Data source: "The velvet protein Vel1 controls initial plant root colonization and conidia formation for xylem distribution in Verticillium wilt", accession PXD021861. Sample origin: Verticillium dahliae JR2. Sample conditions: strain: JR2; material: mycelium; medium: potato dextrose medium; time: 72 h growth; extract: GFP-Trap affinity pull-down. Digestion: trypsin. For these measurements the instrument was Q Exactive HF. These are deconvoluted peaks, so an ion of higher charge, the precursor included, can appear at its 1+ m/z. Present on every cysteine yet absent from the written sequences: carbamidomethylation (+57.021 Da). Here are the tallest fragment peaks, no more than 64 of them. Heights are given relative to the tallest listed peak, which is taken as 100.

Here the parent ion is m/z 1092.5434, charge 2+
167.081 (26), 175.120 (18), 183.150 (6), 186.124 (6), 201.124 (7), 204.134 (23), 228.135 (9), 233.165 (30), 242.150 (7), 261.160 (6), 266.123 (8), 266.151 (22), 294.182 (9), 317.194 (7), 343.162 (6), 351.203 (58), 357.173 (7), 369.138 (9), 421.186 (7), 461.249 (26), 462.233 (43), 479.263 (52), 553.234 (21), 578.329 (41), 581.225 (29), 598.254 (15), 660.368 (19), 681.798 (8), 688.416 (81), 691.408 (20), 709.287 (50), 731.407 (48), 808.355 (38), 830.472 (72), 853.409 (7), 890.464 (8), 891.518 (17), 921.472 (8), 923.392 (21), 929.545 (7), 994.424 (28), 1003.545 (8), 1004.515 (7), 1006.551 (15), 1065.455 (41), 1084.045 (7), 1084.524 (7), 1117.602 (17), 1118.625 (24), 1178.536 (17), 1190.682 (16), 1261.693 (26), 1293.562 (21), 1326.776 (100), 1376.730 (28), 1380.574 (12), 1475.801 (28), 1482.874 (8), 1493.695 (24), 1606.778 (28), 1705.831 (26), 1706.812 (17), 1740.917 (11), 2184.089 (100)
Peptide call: GGDVDHQVDAALDSLLVQFGK, strong
Mods: none
Chemical formula: C95H150N26O33
Mass error: -6.2 ppm
Share of listed intensity explained: 60%
Cleavages seen: 14 of 20
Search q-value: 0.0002
Species: Verticillium dahliae
Observed mass: 2183.072 Da
Residues the ladder does not order: G1-D5, S14-L15, G20-K21
Peak assignments:
  186.124 y2-H2O
  201.124 int. SL
  204.134 y2
  228.135 int. QV
  266.123 int. HQ
  343.162 int. QVD
  351.203 y3
  357.173 int. VDAA
  461.249 y4-H2O
  462.233 y4-NH3
  479.263 y4
  553.234 a6
  578.329 y5
  581.225 b6
  681.798 b14-H2O(2+)
  691.408 y6
  709.287 b7
  808.355 b8
  853.409 b17(2+)
  891.518 y8
  923.392 b9
  994.424 b10
  1006.551 y9
  1065.455 b11
  1084.045 parent-NH3(2+)
  1178.536 b12
  1190.682 y11
  1261.693 y12
  1293.562 b13
  1376.730 y13
  1475.801 y14
  1493.695 b15
  1606.778 b16
  1705.831 b17
  1740.917 y16
  2184.089 parent